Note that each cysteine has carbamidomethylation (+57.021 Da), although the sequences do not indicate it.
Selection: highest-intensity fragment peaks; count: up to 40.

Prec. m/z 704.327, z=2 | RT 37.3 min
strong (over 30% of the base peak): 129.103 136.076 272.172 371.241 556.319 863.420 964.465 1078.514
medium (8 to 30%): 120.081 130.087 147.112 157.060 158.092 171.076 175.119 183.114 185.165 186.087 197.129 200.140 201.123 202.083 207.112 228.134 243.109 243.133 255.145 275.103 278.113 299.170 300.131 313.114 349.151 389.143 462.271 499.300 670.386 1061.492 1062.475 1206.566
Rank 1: SNQNTCFGQVPR
Confidence: high, 99%
Modifications: only the fixed ones; Elemental formula: C57H90N20O20S; Monoisotopic mass: 1406.6361 Da; Bond coverage: 9 of 11; Precursor neutral mass: 1406.639 Da; Order not shown by the fragments: S1-N2, C6-F7
Fragment ions:
- imm. F, 120.081
- y1-NH3, 158.092
- y1, 175.119
- int. GQ, 186.087
- int. VP, 197.129
- int. QV-CO, 200.140
- b2, 202.083
- int. QV, 228.134
- int. NQ, 243.109
- y2-NH3, 255.145
- y2, 272.172
- b3-NH3, 313.114
- y3, 371.241
- y4, 499.300
- y5, 556.319
- y7, 863.420
- y8, 964.465
- y9-NH3, 1061.492
- y9, 1078.514
- y10, 1206.566

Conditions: A chain-elongating enrichment culture dominated by Clostridium kluyveri was grown in batch bioreactors with ethanol as the only substrate (or with added acetate or butyrate) to test whether the catabolic stoichiometry shifts, for example to direct ethanol-to-hexanoate conversion. Whole-cell shotgun proteomics compared biomass from the inoculum with samples taken at the start of later metabolic phases of the ethanol-only batch, each injected in technical replicate. Proteins were proteolysed with trypsin. Tandem mass spectra were obtained on Q Exactive by means of HCD fragmentation.